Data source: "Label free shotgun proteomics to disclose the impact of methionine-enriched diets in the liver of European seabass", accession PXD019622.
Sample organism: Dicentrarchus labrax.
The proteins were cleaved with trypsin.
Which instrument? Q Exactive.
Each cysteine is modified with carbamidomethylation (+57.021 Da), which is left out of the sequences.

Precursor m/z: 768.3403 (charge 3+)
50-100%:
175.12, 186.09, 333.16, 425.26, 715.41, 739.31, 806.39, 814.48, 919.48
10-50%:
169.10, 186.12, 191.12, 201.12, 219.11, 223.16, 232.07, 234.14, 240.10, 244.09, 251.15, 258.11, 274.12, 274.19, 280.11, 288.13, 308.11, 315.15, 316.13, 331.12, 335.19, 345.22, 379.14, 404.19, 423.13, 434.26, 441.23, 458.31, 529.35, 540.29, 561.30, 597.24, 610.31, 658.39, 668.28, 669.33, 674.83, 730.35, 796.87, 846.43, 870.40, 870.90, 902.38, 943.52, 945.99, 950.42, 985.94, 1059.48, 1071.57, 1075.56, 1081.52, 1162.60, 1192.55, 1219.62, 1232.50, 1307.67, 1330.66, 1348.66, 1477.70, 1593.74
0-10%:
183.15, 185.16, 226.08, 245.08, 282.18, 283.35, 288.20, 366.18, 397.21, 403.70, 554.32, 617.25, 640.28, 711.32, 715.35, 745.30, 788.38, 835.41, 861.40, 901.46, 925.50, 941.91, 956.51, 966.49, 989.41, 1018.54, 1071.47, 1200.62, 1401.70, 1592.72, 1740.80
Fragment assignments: 175.12 -> y1, 288.20 -> y2, 425.26 -> y3, 540.29 -> y4, 669.33 -> y5, 806.39 -> y6, 403.70 -> y6++, 919.48 -> y7, 1018.54 -> y8, 1075.56 -> y9, 1162.60 -> y10, 1219.62 -> y11, 610.31 -> y11++, 1348.66 -> y12, 674.83 -> y12++, 1477.70 -> y13, 1592.72 -> y14, 796.87 -> y14++, 870.40 -> y15++, 950.42 -> y16++, 985.94 -> y17++, 1059.48 -> y18++, 186.09 -> b2, 333.16 -> b3, 404.19 -> b4, 788.38 -> y6-H2O, 901.46 -> y7-H2O, 1330.66 -> y12-H2O, 730.35 -> y13-H2O++, 861.40 -> y15-H2O++, 941.91 -> y16-NH3++, 315.15 -> b3-H2O, 316.13 -> b3-NH3, 191.12 -> int. AF-CO, 219.11 -> int. AF, 223.16 -> int. IH-CO, 232.07 -> int. AC, 245.08 -> int. DE, 251.15 -> int. IH, 280.11 -> int. CF-CO, 308.11 -> int. CF, 331.12 -> int. EGSG, 366.18 -> int. DHL, 379.14 -> int. FAC, 423.13 -> int. CFD, 870.90 -> y15++ isotope, 1593.74 -> y14 isotope
Proposed peptides:
1. NAFACFDEEGSGVIHEDHLR: high, 99%
Calculated mass: 2302.0073 Da | Mass error: -3.6 ppm | Matched intensity: 53% | Cleavages seen: 18 of 19 | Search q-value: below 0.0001